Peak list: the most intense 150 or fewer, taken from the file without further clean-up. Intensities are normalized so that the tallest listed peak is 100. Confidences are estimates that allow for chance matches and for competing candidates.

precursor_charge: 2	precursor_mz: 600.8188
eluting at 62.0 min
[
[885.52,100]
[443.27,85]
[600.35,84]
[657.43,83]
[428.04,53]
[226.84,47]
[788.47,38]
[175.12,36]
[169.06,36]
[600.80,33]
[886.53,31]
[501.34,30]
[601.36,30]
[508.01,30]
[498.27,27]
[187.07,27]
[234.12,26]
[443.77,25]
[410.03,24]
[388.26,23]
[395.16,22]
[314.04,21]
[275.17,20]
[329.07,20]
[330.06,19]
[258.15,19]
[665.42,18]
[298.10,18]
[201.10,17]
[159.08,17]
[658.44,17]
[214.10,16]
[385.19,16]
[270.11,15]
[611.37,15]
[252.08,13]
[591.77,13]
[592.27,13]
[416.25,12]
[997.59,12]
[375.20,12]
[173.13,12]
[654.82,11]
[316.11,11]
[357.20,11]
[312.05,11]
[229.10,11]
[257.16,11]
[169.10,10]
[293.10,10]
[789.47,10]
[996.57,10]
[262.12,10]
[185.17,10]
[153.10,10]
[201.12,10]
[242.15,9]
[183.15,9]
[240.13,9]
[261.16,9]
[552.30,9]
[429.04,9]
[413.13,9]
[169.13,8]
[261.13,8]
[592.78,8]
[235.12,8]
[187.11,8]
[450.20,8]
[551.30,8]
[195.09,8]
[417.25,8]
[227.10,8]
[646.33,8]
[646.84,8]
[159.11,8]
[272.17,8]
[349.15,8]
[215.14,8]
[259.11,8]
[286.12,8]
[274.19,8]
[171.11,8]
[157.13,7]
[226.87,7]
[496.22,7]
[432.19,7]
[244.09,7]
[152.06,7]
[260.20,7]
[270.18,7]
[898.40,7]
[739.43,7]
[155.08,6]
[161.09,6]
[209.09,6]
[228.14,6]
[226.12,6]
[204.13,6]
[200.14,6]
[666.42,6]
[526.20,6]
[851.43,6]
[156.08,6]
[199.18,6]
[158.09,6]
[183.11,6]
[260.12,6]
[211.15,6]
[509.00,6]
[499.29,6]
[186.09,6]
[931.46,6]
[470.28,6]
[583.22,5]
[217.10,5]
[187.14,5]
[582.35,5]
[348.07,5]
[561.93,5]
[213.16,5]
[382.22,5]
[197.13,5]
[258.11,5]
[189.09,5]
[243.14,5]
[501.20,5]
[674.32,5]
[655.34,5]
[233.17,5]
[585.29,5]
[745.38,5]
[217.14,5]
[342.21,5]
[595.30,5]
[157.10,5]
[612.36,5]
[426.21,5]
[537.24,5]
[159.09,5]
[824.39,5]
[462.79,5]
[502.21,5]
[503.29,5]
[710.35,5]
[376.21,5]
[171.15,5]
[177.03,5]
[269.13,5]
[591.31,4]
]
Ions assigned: 275.17 y2 +QK, 388.26 y3 +I, 501.34 y4 +I, 657.43 y6 +GV, 788.47 y7 +M, 885.52 y8 +P, 443.27 y8^2, 187.07 b2 +EG, 316.11 b3 +E, 257.16 y2-H2O, 258.15 y2-NH3, 169.06 b2-H2O, 298.10 b3-H2O, 395.16 b4-H2O, 526.20 b5-H2O, 583.22 b6-H2O, 159.08 a2, 270.18 GVI internal, 286.12 PMG internal, 385.19 PMGV internal, 498.27 PMGVI internal, 443.77 y8^2 isotope, 658.44 y6 isotope, 789.47 y7 isotope, 886.53 y8 isotope
Putative peptide: EGEPMGVIIQK
Confidence: 99%
Modifications: none; Elemental formula: C52H89N13O17S; Theoretical neutral mass: 1199.6220 Da; Protein: Arginine--tRNA ligase (argS, Q8XCH2); Protein positions: 296-306; Observed mass: 1199.623 Da; Order not fixed by the main ion series: E1-G2, G6-V7, Q10-K11

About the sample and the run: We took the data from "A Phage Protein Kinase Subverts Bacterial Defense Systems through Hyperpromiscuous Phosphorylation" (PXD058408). The sample is from Escherichia coli. Recorded for this sample: material: cells. Proteolysis was carried out with trypsin. Acquired with HCD fragmentation.